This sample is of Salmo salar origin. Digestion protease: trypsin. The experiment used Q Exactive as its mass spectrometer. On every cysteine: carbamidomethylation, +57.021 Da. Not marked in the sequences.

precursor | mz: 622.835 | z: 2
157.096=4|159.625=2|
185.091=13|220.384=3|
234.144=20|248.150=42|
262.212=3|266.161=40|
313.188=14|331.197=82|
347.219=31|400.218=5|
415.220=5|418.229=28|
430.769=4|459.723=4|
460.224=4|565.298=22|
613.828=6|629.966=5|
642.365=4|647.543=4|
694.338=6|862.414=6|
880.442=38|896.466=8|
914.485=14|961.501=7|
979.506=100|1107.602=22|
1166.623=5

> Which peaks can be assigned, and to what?
y2: 234.14
y3: 331.20
y4: 418.23
y5: 565.30
y6: 694.34
y8: 880.44
y9: 979.51
y10: 1107.60
b2: 266.16
y3-H2O: 313.19
y4-H2O: 400.22
y9-H2O: 961.50
b2-H2O: 248.15
b3-H2O: 347.22
b8-H2O: 896.47
precursor-H2O++: 613.83
internal-SP-CO: 157.10
internal-SP: 185.09
internal-VSVE: 415.22

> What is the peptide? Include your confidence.
HKVSVEFSPSK - almost certain, 99%

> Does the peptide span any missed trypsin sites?
Missed cleavages: 1; C-terminal to K2.

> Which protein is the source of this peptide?
Alpha-2-macroglobulin (LOC106580921, A0A1S3NRT6), residues 582 to 592.

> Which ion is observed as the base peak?
The annotation at m/z 979.506 is y9, which stands for the last 9 residues (VSVEFSPSK), charge 1+.